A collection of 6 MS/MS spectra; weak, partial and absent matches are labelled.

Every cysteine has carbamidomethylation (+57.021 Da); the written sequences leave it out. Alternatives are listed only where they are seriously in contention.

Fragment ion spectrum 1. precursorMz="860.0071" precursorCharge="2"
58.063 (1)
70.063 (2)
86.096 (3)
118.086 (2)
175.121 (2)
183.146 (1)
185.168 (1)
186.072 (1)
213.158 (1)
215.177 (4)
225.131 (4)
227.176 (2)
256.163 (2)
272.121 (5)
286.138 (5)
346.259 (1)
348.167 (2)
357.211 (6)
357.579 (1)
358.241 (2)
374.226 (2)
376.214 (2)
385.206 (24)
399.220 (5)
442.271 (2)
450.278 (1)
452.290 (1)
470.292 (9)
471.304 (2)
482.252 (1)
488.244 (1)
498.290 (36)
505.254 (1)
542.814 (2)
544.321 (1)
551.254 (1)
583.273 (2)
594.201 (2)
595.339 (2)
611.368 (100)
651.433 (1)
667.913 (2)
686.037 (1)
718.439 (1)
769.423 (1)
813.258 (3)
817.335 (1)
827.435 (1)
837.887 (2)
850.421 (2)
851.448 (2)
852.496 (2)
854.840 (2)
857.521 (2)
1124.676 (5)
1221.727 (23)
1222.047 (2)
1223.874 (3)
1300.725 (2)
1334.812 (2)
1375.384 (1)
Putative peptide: none found

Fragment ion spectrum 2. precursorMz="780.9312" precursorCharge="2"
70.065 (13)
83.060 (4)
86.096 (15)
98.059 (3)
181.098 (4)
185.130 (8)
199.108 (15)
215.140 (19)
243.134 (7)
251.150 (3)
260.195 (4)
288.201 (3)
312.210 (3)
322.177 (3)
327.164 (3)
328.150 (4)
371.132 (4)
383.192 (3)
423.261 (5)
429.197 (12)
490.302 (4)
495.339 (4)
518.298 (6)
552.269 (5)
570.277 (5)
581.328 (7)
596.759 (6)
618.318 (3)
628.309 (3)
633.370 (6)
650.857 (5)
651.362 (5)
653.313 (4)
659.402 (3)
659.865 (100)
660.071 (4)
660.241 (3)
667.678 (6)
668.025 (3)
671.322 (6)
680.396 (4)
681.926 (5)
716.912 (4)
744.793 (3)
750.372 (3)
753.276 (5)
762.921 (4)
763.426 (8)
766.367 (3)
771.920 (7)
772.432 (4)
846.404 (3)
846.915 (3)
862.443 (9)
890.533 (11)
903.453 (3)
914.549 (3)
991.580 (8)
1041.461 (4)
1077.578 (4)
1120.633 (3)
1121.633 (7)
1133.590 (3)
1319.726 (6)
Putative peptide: ELPTETPLVSAYLK
Est. probability: 99%
Peak annotations: 70.065 (immonium P) | 86.096 (immonium L/I) | 181.098 (int(PT-H2O)) | 199.108 (int(PT)) | 215.140 (a_2+) | 243.134 (b_2+) | 260.195 (y_2+) | 322.177 (b_3-H2O+) | 328.150 (int(PTE)) | 423.261 (y_3+) | 429.197 (int(PTET)) | 552.269 (b_5-H2O+) | 570.277 (b_5+) | 581.328 (y_5+) | 650.857 (y_12-H2O++) | 651.362 (y_12-H2O++ iso1) | 653.313 (b_6-H2O+) | 659.865 (y_12++) | 671.322 (b_6+) | 680.396 (y_6+) | 750.372 (b_7-H2O+) | 771.920 (p-H2O++) | 890.533 (y_8+) | 991.580 (y_9+) | 1120.633 (y_10+)

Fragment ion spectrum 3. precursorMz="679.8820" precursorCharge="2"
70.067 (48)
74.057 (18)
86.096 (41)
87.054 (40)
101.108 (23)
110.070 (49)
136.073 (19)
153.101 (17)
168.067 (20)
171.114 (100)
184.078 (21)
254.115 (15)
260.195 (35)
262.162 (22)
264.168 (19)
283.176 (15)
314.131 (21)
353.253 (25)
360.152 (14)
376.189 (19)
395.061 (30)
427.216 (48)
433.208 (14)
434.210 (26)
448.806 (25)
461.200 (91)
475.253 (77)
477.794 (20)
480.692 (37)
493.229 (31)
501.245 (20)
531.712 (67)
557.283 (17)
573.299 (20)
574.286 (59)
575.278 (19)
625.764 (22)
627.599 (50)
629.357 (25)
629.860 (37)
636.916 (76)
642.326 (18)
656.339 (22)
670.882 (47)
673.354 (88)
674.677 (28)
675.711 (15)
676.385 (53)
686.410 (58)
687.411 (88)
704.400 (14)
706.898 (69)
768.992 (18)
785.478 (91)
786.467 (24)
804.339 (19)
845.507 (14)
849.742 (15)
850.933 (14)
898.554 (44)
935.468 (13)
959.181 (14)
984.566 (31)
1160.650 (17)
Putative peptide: TPDFIVPLTDLK
Est. probability: 99%
Peak annotations: 70.067 (immonium P) | 86.096 (immonium L/I) | 101.108 (immonium K) | 171.114 (a_2+) | 260.195 (y_2+) | 314.131 (b_3+) | 360.152 (int(PDF)) | 427.216 (int(PLTD)) | 433.208 (a_4+) | 461.200 (b_4+) | 475.253 (int(DFIV)) | 574.286 (b_5+) | 629.357 (y_11++) | 629.860 (y_11++ iso1) | 670.882 (p-H2O++) | 673.354 (b_6+) | 686.410 (y_6+) | 785.478 (y_7+) | 898.554 (y_8+) | 1160.650 (y_10+)

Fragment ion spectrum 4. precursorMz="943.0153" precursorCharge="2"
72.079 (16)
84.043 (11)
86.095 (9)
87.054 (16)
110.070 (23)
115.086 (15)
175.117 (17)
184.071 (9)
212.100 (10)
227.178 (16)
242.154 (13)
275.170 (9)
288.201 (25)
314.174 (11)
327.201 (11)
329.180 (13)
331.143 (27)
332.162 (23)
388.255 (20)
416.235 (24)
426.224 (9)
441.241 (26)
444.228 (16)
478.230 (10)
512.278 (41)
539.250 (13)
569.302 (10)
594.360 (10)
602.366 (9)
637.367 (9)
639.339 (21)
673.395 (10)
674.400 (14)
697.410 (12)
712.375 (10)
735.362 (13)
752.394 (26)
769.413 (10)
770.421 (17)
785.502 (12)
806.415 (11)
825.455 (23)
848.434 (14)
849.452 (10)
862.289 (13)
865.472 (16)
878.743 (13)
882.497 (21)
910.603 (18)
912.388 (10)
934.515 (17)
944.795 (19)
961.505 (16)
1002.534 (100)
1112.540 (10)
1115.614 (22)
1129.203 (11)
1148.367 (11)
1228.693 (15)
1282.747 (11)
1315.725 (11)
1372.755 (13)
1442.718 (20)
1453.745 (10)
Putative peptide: HIVSQFIVATNTWLQK
Est. probability: 90%
Peak annotations: 72.079 (immonium V) | 84.043 (immonium Q-NH3) | 86.095 (immonium L/I) | 87.054 (immonium N) | 110.070 (immonium H) | 275.170 (y_2+) | 388.255 (y_3+) | 712.375 (b_6+) | 825.455 (b_7+) | 961.505 (y_8+)

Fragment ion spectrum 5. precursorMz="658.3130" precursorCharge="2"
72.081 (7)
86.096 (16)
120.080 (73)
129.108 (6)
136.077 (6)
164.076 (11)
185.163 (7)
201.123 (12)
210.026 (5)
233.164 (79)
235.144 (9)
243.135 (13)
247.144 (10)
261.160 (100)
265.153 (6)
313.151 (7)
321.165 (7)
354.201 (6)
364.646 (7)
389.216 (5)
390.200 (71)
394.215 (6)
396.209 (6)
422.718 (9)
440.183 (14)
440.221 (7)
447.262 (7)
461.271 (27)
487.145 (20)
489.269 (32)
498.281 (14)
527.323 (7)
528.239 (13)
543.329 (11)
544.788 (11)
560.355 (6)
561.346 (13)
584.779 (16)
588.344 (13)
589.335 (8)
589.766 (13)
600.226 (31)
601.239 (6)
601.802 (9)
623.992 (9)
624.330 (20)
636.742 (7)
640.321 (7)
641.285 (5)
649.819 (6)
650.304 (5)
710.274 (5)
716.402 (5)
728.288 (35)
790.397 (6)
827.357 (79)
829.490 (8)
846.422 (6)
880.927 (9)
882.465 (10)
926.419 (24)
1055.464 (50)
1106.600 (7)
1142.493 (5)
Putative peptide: none found

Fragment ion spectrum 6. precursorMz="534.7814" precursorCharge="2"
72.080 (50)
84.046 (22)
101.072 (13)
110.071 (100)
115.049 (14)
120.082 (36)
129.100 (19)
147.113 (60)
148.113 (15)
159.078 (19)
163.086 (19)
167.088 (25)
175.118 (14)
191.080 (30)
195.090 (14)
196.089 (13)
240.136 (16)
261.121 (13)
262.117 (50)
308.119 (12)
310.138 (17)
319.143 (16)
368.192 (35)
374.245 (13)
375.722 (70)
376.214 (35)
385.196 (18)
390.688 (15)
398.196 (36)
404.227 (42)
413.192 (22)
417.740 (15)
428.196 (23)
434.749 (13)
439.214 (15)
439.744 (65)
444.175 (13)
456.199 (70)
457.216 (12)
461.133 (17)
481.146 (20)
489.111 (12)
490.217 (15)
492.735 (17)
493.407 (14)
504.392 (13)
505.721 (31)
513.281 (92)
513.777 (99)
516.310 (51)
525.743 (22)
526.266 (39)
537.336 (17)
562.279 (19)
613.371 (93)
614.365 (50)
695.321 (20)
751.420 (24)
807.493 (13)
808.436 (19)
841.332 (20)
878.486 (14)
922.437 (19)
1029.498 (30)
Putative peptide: unassigned

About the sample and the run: The protein sample was treated with trypsin for digestion. Fragmentation mode: CID.